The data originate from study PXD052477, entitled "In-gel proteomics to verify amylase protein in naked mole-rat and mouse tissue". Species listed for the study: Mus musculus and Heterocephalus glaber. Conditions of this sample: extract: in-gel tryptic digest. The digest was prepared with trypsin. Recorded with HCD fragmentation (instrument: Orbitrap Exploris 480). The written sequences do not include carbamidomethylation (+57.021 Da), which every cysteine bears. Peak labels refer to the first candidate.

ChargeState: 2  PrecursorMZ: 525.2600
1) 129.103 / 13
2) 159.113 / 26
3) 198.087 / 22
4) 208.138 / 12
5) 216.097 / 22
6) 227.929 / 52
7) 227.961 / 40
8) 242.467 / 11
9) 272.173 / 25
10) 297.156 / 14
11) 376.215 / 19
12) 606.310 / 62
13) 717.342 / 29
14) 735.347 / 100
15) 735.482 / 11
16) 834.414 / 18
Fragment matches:
129.103	y1-H2O
198.087	b3-H2O
216.097	b3
297.156	b4-H2O
376.215	y4
606.310	y6
717.342	y7-H2O
735.347	y7
834.414	y8
Sequences that fit:
1. AGSVETESAAK 0.90
Mods: none; Molecular formula: C42H72N12O19; Calculated monoisotopic mass: 1048.5037 Da; Matched intensity: 63%; Bonds covered: 4 of 10; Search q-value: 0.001; Observed mass: 1048.505 Da